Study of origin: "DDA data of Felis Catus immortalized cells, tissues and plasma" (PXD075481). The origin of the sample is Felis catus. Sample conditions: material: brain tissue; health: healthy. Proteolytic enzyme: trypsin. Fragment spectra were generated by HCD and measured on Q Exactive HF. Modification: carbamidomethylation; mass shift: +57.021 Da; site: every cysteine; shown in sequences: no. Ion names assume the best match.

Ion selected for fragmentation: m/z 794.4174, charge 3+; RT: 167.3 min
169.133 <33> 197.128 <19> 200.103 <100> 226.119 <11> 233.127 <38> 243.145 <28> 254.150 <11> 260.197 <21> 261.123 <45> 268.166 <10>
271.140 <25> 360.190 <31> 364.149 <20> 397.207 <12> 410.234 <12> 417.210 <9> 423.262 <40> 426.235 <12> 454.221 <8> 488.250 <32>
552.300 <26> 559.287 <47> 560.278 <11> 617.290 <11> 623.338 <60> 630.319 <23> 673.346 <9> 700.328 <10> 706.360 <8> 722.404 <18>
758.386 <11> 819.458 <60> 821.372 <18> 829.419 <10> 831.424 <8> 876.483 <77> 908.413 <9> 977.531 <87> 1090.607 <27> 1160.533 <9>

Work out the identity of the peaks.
[(260.197, "y2 +LK"), (423.262, "y3 +Y"), (552.300, "y4 +E"), (623.338, "y5 +A"), (722.404, "y6 +V"), (819.458, "y7 +P"), (410.234, "y7++"), (876.483, "y8 +G"), (977.531, "y9 +T"), (1090.607, "y10 +L"), (200.103, "b3 +AGA"), (271.140, "b4 +A"), (630.319, "b7 +PYV"), (758.386, "b8 +Q"), (829.419, "b9 +A"), (1160.533, "b12-H2O"), (243.145, "a4"), (169.133, "PV-CO internal"), (197.128, "PV internal"), (233.127, "PY-CO internal"), (254.150, "GPV internal"), (261.123, "PY internal"), (268.166, "PVA internal"), (360.190, "PYV internal"), (364.149, "AEY internal"), (397.207, "PVAE internal"), (488.250, "PYVQ internal"), (559.287, "PYVQA internal")]

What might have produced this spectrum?
AGAAPYVQAFDSLLTGPVAEYLK
P(correct): 0.99

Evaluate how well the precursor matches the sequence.
The error is -0.5 ppm, given a calculated m/z of 794.4178.

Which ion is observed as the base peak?
m/z 200.103 is assigned as b3, that is, the first 3 residues (AGA), charge 1+.